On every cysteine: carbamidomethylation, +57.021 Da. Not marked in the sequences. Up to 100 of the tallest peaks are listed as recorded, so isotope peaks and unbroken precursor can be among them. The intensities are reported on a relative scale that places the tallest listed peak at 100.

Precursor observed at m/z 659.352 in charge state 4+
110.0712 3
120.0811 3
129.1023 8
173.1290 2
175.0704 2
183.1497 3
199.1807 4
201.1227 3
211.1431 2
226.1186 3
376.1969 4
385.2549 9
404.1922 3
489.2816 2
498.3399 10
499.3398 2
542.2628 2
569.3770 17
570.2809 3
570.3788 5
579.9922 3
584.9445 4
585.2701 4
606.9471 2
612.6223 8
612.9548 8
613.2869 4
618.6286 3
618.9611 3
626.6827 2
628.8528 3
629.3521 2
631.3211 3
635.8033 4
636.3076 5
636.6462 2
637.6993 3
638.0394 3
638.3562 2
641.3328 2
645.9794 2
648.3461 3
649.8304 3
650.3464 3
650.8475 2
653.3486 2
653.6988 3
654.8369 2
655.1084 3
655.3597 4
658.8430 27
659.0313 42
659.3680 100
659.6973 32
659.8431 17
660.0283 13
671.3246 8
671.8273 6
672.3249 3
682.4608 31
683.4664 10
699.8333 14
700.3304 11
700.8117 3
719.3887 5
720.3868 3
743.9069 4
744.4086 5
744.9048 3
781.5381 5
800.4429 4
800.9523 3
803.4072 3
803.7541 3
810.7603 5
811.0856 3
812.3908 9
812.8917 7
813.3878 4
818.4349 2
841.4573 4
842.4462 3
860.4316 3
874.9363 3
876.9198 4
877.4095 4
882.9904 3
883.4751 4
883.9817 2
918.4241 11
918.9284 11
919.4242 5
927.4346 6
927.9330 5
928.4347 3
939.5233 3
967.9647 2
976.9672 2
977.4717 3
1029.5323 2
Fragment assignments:
385.25	y3
498.34	y4
569.38	y5
682.46	y6
781.54	y7
570.28	b11 2+
635.80	b12 2+
671.32	b13 2+
699.83	b14 2+
812.39	b16 2+
876.92	b17 2+
584.94	b17 3+
927.43	b18 2+
618.63	b18 3+
976.97	b19 2+
918.42	b18-H2O 2+
967.96	b19-H2O 2+
173.13	internal TV-CO
183.15	internal LP-CO
201.12	internal TV
211.14	internal LP
226.12	internal PQ
110.07	immonium H
499.34	y4 isotope
570.38	y5 isotope
618.96	b18 3+ isotope
636.31	b12 2+ isotope
671.83	b13 2+ isotope
672.32	b13 2+ 2nd isotope
683.47	y6 isotope
700.33	b14 2+ isotope
812.89	b16 2+ isotope
813.39	b16 2+ 2nd isotope
918.93	b18-H2O 2+ isotope
919.42	b18-H2O 2+ 2nd isotope
927.93	b18 2+ isotope
928.43	b18 2+ 2nd isotope
977.47	b19 2+ isotope
Top candidate: TKAGQMSHGLQMAGPQETVLALPLR (confidence 0.98)
Modifications: none
Monoisotopic mass: 2633.3782 Da
Neutral mass: 2633.379 Da
Order not fixed by the main ion series: T1-Q11, P15-Q16, P23-R25

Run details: Conditions of this sample: run type: standard. For these spectra the fragmentation method was HCD. Source: synthetic peptides.